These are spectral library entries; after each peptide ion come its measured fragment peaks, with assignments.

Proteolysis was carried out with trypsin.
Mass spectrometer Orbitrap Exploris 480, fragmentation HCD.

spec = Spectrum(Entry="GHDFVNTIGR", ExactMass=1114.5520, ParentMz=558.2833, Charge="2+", peak_list=[(120.080,3,"imm. F"),(122.071,8),(129.101,2),(143.117,1,"internal-IG-CO"),(147.112,1),(150.065,7),(157.132,1),(158.091,2,"y1-NH3"),(166.060,3),(167.092,34,"a2"),(171.111,1,"internal-IG"),(175.118,7,"y1"),(178.060,29),(178.080,2),(185.128,2),(187.143,3,"internal-TI-CO"),(195.086,85,"b2"),(215.113,3,"y2-NH3"),(215.137,2,"internal-TI"),(232.138,6,"y2"),(238.129,2),(253.091,5,"internal-HD"),(275.077,3),(281.087,2),(285.133,2),(292.102,11,"b3-H2O"),(310.112,33,"b3"),(345.223,3,"y3"),(422.146,1),(428.155,2),(429.182,4,"a4"),(446.272,5,"y4"),(457.179,9,"b4"),(485.245,1),(528.254,3,"a5"),(529.768,15,"y9^2"),(531.760,2),(532.248,2),(534.755,1),(540.761,44),(543.284,2,"y5-NH3"),(545.294,2),(549.275,3,"p-H2O^2"),(549.775,4),(556.246,4,"b5"),(560.209,2),(560.311,23,"y5"),(588.296,1),(632.334,2),(635.258,1),(659.379,23,"y6"),(789.423,2,"y7-NH3"),(806.446,47,"y7"),(831.421,2),(832.425,3),(843.477,2),(884.420,1,"b8"),(886.437,1),(900.379,1),(903.452,2),(904.453,3,"y8-NH3"),(921.472,100,"y8"),(923.467,4),(931.458,2)])
Match probability: 99%

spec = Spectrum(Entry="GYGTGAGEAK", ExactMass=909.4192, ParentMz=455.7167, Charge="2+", peak_list=[(120.080,3),(129.101,24,"y1-H2O"),(130.085,8,"y1-NH3"),(131.080,3,"internal-GT-CO"),(136.074,62,"imm. Y"),(147.111,16,"y1"),(159.076,6,"internal-GT"),(175.118,3),(187.069,4,"internal-GE"),(187.106,7),(193.095,100,"a2"),(209.102,4),(212.064,4),(216.095,3,"internal-GTG"),(218.149,14,"y2"),(221.090,16,"b2"),(259.137,2),(266.148,6),(278.112,4,"b3"),(310.174,3),(315.131,2),(323.096,4),(329.176,2,"y3-H2O"),(336.665,8,"y8-H2O^2"),(347.191,3,"y3"),(350.671,3),(381.211,4),(391.174,2),(398.165,2),(404.212,7,"y4"),(418.195,4,"y9-H2O^2"),(437.702,5),(438.196,2),(446.713,9,"p-H2O^2"),(447.206,3,"p-NH3^2"),(447.689,4),(466.274,4),(473.196,2),(475.246,3,"y5"),(487.211,3),(518.265,4),(526.214,4),(531.193,3),(532.267,23,"y6"),(589.299,3),(593.818,2),(602.228,4),(616.271,3),(626.290,2),(633.307,9,"y7"),(672.322,12,"y8-H2O"),(690.335,58,"y8"),(696.380,3),(700.332,3),(724.365,6)])
Match probability: 99%

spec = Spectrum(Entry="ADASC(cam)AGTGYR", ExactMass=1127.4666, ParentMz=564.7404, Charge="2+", peak_list=[(127.085,13),(129.101,63),(130.085,15),(131.080,13),(141.065,23),(141.101,10),(147.111,28),(159.075,27,"a2"),(167.080,11),(173.127,25),(175.117,19,"y1"),(187.070,20,"b2"),(212.101,59),(225.096,16),(226.117,9),(228.132,15),(230.111,17,"a3"),(232.139,17),(235.116,14),(253.092,10),(258.107,10,"b3"),(312.148,13),(318.175,24),(320.168,14,"y2-H2O"),(338.180,35,"y2"),(383.681,11),(384.183,12),(401.214,9),(405.859,10),(421.220,10),(449.210,10),(451.227,12),(452.712,13),(455.737,27),(464.741,100),(510.219,16),(532.237,20),(547.279,13),(553.267,25,"y5"),(555.790,47),(599.778,10),(607.781,30),(608.282,86),(624.304,29,"y6"),(656.801,10),(665.303,26),(669.298,14),(694.333,10),(699.359,9),(704.385,14),(729.317,11),(731.331,10),(766.352,72),(770.398,11),(782.388,10),(784.324,20,"y7"),(791.416,55),(841.440,13),(871.363,24,"y8"),(901.446,41),(903.412,13),(916.467,13),(928.476,14),(942.409,12,"y9")])
Match probability: 99%

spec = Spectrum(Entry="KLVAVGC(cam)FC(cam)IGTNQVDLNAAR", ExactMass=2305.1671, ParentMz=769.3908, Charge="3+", peak_list=[(120.080,33,"imm. F"),(126.867,8),(129.101,46),(133.042,14,"imm. C(cam)"),(136.074,100),(136.084,9),(143.116,9,"internal-VA-CO"),(147.111,27),(159.075,12,"internal-GT"),(159.091,13),(171.074,12),(171.111,9,"internal-VA"),(173.127,12),(175.117,43,"y1"),(183.148,14),(201.122,22,"internal-DL-CO"),(214.117,18),(216.097,11,"internal-TN"),(229.116,10,"internal-DL"),(233.129,11),(233.164,11),(265.117,24),(272.158,19,"internal-IGT"),(293.110,15),(318.029,9),(343.195,11),(382.680,9),(412.286,14,"b4"),(431.232,15,"y4"),(501.309,10),(511.356,25,"b5"),(539.249,10),(544.318,26,"y5"),(590.293,9),(606.295,8),(659.341,88,"y6"),(701.427,12),(710.859,12,"b13^2"),(728.409,16,"b7"),(748.391,11),(758.410,56,"y7"),(765.354,10),(766.357,13,"b14-NH3^2"),(839.358,10),(846.904,11),(875.466,16,"b8"),(886.467,19,"y8"),(893.419,12),(944.482,16),(976.931,20),(993.945,13),(1000.499,32,"y9"),(1001.516,16),(1025.473,15),(1026.494,15),(1035.501,23,"b9"),(1087.491,12),(1108.579,12),(1141.560,18,"y11-NH3"),(1148.587,18,"b10"),(1158.588,43,"y11"),(1159.575,13),(1235.561,14),(1236.560,14)])
Match probability: 90%